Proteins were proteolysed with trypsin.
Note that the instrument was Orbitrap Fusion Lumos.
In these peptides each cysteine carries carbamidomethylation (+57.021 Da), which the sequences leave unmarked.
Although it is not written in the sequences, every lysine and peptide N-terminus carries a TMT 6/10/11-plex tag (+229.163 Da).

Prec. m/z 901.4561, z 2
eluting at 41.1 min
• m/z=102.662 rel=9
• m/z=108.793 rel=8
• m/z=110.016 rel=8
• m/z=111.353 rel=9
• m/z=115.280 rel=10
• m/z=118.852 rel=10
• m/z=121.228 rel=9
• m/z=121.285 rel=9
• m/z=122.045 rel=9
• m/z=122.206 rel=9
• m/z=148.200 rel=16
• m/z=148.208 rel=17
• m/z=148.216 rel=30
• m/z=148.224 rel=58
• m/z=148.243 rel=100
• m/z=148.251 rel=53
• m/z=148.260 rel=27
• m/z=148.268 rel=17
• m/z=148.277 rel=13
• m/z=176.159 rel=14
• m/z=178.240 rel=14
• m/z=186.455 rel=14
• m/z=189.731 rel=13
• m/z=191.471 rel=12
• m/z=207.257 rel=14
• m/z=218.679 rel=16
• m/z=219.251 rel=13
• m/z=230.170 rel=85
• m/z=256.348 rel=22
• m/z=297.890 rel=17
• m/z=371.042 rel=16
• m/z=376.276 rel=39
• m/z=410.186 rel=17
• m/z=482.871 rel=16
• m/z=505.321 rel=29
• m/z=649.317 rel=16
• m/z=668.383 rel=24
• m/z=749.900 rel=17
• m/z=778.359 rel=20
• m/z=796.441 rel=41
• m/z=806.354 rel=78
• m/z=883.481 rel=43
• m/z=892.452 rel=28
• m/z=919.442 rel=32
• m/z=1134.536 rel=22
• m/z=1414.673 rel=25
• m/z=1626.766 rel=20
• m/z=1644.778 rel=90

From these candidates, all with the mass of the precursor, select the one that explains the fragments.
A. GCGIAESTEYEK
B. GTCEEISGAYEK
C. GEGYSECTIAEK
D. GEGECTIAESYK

GTCEEISGAYEK, listed as B. b and y ions matched: 4 for A, 9 for B, 2 for C and 1 for D.

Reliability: secure
Assigned peaks:
| m/z | ion |
|---|---|
| 376.276 | y1 |
| 505.321 | y2 |
| 668.383 | y3 |
| 796.441 | y5 |
| 883.481 | y6 |
| 1414.673 | y10 |
| 806.354 | b5 |
| 919.442 | b6 |
| 1134.536 | b9 |
| 778.359 | a5 |
| 892.452 | p-H2O++ |
| 230.170 | whole tag |